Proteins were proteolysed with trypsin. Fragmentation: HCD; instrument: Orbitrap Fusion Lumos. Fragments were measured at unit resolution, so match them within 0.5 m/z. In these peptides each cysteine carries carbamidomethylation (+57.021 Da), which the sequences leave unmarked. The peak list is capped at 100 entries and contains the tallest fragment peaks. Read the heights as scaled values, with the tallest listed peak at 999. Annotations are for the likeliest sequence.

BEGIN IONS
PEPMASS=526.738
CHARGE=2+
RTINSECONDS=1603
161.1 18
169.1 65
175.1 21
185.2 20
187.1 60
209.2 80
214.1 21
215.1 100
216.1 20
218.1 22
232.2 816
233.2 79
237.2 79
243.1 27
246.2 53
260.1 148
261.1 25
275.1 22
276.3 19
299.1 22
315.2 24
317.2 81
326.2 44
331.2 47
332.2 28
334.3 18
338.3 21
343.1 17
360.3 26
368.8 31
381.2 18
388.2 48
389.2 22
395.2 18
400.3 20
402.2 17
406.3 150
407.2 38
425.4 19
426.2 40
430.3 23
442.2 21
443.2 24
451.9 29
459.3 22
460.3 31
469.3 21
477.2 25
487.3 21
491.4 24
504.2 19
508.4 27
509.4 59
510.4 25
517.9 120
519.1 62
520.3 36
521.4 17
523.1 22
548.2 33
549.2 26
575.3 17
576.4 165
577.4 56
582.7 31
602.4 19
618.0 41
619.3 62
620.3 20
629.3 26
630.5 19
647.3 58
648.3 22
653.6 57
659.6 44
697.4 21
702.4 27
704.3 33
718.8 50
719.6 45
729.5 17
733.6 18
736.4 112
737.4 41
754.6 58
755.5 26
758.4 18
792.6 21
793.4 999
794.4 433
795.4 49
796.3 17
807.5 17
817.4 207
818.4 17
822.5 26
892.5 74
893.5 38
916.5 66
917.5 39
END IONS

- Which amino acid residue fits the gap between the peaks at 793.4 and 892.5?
  The step is 99.1; valine (V) has residue mass 99.1 and matches it.

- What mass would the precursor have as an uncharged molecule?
  1051.461 Da; that is (m/z − 1.00728) times 2.

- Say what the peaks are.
  246.2 y2 +VK, 406.3 y3 +C, 576.4 y5 +GI, 736.4 y6 +C, 793.4 y7 +G, 892.5 y8 +V, 260.1 b2 +CV, 317.2 b3 +G, 477.2 b4 +C, 647.3 b6 +GI, 388.2 y3-H2O, 299.1 b3-H2O, 629.3 b6-H2O, 232.2 a2, 517.9 p-H2O++, 407.2 y3 iso1, 577.4 y5 iso1, 648.3 b6 iso1, 737.4 y6 iso1, 794.4 y7 iso1, 893.5 y8 iso1

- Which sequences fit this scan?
  CVGCGICVK (0.99)

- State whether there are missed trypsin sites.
  The peptide contains none.

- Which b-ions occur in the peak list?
  b2, b3, b4 and b6.

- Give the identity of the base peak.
  m/z: 793.4 | Ion: y7 | Description: the last 7 residues (GCGICVK), charge 1+